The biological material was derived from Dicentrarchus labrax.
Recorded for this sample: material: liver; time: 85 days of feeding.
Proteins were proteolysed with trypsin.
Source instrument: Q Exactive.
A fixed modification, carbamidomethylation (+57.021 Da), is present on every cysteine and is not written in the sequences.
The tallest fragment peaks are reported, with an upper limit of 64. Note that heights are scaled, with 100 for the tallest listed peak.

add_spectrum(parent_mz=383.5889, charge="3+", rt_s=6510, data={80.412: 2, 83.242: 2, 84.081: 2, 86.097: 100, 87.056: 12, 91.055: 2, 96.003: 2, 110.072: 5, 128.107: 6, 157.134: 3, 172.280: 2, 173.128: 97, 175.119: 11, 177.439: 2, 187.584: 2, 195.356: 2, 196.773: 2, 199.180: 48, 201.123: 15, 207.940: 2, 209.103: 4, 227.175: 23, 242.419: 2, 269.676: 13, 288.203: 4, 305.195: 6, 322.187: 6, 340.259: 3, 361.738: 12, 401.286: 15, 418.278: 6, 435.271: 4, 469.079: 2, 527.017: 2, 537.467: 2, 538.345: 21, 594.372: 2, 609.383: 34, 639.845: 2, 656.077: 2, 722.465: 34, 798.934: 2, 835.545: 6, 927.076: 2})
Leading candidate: SLLLLAHLIR
Assignment confidence: 0.99
Precursor error: +0.7 ppm; Matched intensity: 89%; Protein match: Clathrin interactor 1a (clint1a, A0A8C4DP94); Position in protein: 151-160
Interpreted peaks: imm. L/I at 86.097, imm. H at 110.072, a_2 at 173.128, y_1 at 175.119, LL-CO internal at 199.180, b_2 at 201.123, AH internal at 209.103, LL internal at 227.175, y_4++ at 269.676, y_2 at 288.203, y_5++ at 305.195, LAH internal at 322.187, LLL internal at 340.259, y_6++ at 361.738, y_3 at 401.286, y_7++ at 418.278, LLAH internal at 435.271, y_4 at 538.345, y_5 at 609.383, y_6 at 722.465, y_7 at 835.545